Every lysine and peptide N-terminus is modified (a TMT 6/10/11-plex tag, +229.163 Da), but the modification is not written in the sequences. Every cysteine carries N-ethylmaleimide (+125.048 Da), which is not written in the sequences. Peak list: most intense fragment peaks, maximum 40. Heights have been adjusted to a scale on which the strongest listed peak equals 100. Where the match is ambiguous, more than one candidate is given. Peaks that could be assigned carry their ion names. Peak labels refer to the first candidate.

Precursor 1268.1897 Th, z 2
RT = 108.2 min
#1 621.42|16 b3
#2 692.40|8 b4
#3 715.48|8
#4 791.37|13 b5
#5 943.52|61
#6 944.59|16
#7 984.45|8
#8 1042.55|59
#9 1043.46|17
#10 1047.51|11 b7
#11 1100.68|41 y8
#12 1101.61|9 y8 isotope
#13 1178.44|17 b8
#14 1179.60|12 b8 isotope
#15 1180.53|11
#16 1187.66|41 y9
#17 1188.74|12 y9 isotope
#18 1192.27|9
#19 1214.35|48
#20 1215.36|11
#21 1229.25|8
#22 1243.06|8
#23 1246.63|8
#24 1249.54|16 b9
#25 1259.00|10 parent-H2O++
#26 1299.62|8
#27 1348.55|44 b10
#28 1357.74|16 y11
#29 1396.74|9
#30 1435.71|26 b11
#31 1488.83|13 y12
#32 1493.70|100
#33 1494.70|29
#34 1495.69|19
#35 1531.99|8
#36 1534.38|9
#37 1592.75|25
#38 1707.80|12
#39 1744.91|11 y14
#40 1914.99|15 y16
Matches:
1. FEDAVQQMAVSPSGALLWK (confidence 0.90)
Mods: only the fixed ones
Calculated mass: 2534.3609 Da
Precursor error: +1.6 ppm
Cleavages seen: 8 of 18
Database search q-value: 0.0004
From protein: MKIAA0297 protein (Tecpr2, Q6ZQE1)
Species: Mus musculus

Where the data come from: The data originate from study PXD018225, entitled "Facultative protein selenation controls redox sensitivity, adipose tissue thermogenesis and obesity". Material from Mus musculus was analysed. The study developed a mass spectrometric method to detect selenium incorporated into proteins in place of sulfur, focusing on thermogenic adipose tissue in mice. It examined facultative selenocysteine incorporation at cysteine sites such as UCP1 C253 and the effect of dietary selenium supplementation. Protease for the digest: trypsin. Mass spectrometer LTQ Orbitrap Velos, fragmentation CID. Fragment m/z values are accurate only to about 0.5.